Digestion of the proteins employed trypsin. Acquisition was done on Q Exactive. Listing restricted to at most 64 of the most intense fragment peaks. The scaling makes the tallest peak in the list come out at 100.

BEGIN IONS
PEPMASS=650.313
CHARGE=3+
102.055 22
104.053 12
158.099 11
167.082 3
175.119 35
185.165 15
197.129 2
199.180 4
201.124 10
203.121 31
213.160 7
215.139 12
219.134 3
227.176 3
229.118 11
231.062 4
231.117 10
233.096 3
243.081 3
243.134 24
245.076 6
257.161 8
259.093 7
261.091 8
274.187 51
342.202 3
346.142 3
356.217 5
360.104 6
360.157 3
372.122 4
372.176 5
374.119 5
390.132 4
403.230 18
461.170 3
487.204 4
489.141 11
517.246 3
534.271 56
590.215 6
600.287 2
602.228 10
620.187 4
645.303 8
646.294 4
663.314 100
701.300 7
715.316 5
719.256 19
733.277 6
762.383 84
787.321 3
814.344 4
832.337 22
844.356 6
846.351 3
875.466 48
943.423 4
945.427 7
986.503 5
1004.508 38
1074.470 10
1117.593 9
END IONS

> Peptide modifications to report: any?
No, nothing to report.

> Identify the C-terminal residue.
It is arginine (R).

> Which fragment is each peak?
m/z 102.055: imm E
m/z 104.053: imm M
m/z 175.119: y1
m/z 185.165: internal LV-28
m/z 199.180: internal LL-28
m/z 201.124: internal VE-28
m/z 203.121: a2
m/z 213.160: internal LV
m/z 215.139: internal EL-28
m/z 227.176: internal LL
m/z 229.118: internal VE
m/z 231.062: internal DD
m/z 231.117: b2
m/z 233.096: internal EM-28
m/z 243.081: internal EM-18
m/z 243.134: internal EL
m/z 245.076: internal DE
m/z 257.161: y2-17
m/z 259.093: internal EE
m/z 261.091: internal EM
m/z 274.187: y2
m/z 342.202: internal ELV
m/z 346.142: b3
m/z 356.217: internal ELL
m/z 360.104: internal DDE
m/z 360.157: internal VEM
m/z 372.122: internal EME-18
m/z 372.176: internal EEL
m/z 374.119: internal DEE
m/z 390.132: internal EME
m/z 403.230: y3
m/z 461.170: b4
m/z 487.204: internal DEEL
m/z 517.246: y4-17
m/z 534.271: y4
m/z 590.215: b5
m/z 645.303: y5-18
m/z 663.314: y5
m/z 719.256: b6
m/z 762.383: y6
m/z 832.337: b7
m/z 875.466: y7
m/z 945.427: b8
m/z 986.503: y8-18
m/z 1004.508: y8
m/z 1074.470: b9
m/z 1117.593: y9

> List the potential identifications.
MVDDEELLELVEMEVR
Estimated confidence: 0.99

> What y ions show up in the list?
y1, y2, y3, y4, y5, y6, y7, y8 and y9.

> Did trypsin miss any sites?
There are none.